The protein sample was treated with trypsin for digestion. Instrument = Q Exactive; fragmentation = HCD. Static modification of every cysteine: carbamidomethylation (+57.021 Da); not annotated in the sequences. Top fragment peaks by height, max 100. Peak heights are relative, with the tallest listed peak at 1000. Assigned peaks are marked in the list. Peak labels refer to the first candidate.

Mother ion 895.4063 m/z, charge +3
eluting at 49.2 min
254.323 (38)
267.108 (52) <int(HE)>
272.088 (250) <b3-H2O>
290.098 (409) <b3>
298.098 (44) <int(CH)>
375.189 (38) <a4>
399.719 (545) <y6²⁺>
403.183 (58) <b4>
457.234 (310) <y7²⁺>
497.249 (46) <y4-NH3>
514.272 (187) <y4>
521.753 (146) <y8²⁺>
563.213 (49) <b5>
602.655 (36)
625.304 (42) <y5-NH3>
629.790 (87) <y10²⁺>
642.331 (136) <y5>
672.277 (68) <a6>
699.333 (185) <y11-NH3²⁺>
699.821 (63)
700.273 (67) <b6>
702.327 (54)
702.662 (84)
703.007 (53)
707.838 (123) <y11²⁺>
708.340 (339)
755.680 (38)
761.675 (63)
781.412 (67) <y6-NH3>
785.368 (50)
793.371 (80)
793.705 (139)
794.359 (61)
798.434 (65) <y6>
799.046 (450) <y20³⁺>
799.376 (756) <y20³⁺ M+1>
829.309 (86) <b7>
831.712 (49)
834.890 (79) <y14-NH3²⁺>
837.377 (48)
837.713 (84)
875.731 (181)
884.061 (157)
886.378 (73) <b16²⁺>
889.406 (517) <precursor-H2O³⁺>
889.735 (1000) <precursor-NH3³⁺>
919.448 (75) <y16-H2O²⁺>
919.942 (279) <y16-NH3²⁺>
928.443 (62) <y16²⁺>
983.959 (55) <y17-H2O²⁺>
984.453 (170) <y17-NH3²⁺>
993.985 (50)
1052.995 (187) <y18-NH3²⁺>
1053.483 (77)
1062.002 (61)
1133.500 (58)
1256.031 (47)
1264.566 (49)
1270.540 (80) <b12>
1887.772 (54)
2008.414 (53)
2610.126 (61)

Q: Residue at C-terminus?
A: Arginine, R.

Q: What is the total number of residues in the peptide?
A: 23 amino acid residues.

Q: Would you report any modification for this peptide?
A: Yes, record deamidation on N17.

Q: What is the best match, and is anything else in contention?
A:
1. SSDLCHEGIVGDRSEEN[Deamidated]RQPQNR [confident]